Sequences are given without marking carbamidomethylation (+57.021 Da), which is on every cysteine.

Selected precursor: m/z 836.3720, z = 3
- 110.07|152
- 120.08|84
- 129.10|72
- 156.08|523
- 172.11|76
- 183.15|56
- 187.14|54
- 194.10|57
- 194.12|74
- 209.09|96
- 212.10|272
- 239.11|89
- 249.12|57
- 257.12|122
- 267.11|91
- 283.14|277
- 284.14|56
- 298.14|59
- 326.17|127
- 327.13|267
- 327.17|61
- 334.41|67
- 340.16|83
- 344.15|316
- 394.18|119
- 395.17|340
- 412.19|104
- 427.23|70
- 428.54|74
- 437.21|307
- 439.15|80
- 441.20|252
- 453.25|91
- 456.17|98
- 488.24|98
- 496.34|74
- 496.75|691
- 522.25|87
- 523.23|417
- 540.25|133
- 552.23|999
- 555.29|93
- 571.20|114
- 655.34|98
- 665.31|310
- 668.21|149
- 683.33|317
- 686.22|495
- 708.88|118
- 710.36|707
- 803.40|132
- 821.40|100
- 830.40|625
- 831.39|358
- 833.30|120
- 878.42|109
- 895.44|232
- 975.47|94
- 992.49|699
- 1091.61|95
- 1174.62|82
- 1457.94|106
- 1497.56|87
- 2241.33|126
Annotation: 156.08 y1, 284.14 y2, 412.19 y3, 540.25 y4, 327.17 y5++, 710.36 y6, 895.44 y8, 992.49 y9, 496.75 y9++, 683.33 b6, 830.40 b7, 267.11 y2-NH3, 394.18 y3-H2O, 395.17 y3-NH3, 522.25 y4-H2O, 523.23 y4-NH3, 821.40 y7-NH3, 975.47 y9-NH3, 488.24 y9-NH3++, 209.09 b2-H2O, 437.21 b4-H2O, 552.23 b5-H2O, 665.31 b6-H2O, 212.10 internal PN, 257.12 internal QQ, 283.14 internal PGQ, 326.17 internal PLD, 327.13 internal PND, 340.16 internal PGQG, 344.15 internal LDD, 441.20 internal PLDD, 453.25 internal PGQGI, 456.17 internal PNDE, 571.20 internal PNDED, 686.22 internal PNDEDD, 110.07 imm. H, 120.08 imm. F
Possible sequences:
1. EPLDDLFPNDEDDPGQGIQQQH | 0.90
Modifications: none
Calculated monoisotopic mass: 2506.0884 Da
Mass error: +2.3 ppm
Cleavages seen: 10 of 21
Species: Homo sapiens
Observed mass: 2506.094 Da
Order taken from the database: E1-L6, P8-D13, G15-Q16

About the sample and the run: The biological material was derived from Homo sapiens. Fragmentation = HCD.